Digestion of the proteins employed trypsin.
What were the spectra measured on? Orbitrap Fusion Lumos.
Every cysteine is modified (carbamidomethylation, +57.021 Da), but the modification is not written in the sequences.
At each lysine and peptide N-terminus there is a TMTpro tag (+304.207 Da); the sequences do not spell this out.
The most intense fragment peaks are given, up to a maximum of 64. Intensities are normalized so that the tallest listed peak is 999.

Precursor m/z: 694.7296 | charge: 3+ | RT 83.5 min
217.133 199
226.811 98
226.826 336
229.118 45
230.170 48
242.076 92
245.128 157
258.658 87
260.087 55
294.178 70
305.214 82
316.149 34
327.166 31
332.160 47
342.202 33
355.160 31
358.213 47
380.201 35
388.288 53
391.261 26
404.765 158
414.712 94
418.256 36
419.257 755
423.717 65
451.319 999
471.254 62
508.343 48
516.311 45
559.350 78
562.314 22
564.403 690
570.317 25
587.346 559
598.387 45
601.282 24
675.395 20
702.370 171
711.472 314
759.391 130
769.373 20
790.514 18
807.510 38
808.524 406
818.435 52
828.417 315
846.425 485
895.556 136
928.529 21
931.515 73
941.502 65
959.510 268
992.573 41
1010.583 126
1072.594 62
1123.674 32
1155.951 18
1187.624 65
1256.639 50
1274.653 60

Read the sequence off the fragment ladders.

Precursor record: m/z 694.7296 | charge 3+ | neutral mass 2081.167 Da.

The y series goes from the C-terminus, and its starting value is water plus a proton (19.018):
y1 451.319: +432.301 = K(+304.21)
y2 564.403: +113.084 = L/I
y3 711.472: +147.069 = F
y4 808.524: +97.052 = P
y5 895.556: +87.032 = S
y6 1010.583: +115.027 = D
y7 1123.674: +113.091 = L/I
Mass difference, last y ion to MH+: 958.50 = an unassigned stretch

b ladder (N-terminus first), start = proton (1.007):
b1 419.257: +418.250 = N with the terminal +304.21
b2 516.311: +97.054 = P
b3 587.346: +71.035 = A
b4 702.370: +115.024 = a gap consistent with D
b5 759.391: +57.021 = G
b6 846.425: +87.034 = S
b7 959.510: +113.085 = L/I
b8 1072.594: +113.084 = L/I
b9 1187.624: +115.030 = D
b10 1274.653: +87.029 = S

These singly charged ions give only part of the sequence: NPA{115.024}GSLLDSPFLK. L = Leu or Ile.

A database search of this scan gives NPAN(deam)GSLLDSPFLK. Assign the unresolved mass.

- N(deam): calculated 115.027, observed 115.024
Its calculated mass is 2081.165 Da, and the precursor gives 2081.167.

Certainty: 0.99
Peak annotations: 217.133 = int. PF-CO | 229.118 = int. LD | 242.076 = int. N(deam)GS-H2O | 245.128 = int. PF | 260.087 = int. N(deam)GS | 305.214 = whole tag | 316.149 = int. LDS | 332.160 = int. SPF | 342.202 = int. LLD | 358.213 = int. PFL | 391.261 = a1 | 404.765 = y4++ | 419.257 = b1 | 451.319 = y1 | 516.311 = b2 | 559.350 = a3 | 564.403 = y2 | 570.317 = b3-NH3 | 587.346 = b3 | 702.370 = b4 | 711.472 = y3 | 759.391 = b5 | 790.514 = y4-H2O | 808.524 = y4 | 818.435 = a6 | 828.417 = b6-H2O | 846.425 = b6 | 895.556 = y5 | 931.515 = a7 | 941.502 = b7-H2O | 959.510 = b7 | 992.573 = y6-H2O | 1010.583 = y6 | 1072.594 = b8 | 1123.674 = y7 | 1187.624 = b9 | 1256.639 = b10-H2O | 1274.653 = b10